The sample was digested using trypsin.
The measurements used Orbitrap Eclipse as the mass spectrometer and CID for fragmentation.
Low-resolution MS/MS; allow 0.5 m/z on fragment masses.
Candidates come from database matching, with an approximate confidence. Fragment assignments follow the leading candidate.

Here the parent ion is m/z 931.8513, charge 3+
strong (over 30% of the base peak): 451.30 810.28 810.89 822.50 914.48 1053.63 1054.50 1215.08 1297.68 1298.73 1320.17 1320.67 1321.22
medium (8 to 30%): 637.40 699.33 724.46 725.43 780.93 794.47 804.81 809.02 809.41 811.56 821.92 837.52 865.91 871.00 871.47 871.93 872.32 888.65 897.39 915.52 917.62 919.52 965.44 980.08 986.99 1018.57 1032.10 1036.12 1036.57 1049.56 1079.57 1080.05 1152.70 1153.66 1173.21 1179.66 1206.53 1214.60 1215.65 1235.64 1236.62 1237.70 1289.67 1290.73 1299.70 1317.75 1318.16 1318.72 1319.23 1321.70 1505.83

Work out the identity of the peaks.
y(1) +K(+304.21) 451.30; y(2) +W 637.40; y(3) +S 724.46; y(6) +SEL 1053.63; y(7) +V 1152.70; y(8) +H 1289.67; b(5) 794.47; b(10) 1235.64; b(14)++ 821.92; b(15)++ +V 871.47; b(16)++ +S 914.48; b(19)++ +ELS 1079.57; y(6)-NH3 1036.57; y(4) or y(12)++ 837.52; y(3) isotope 725.43; y(7) isotope 1153.66; y(8) isotope 1290.73

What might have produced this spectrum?
#1 (+304.21)-GAFVDLGGVDGLVHVSELSWK(+304.21)	99%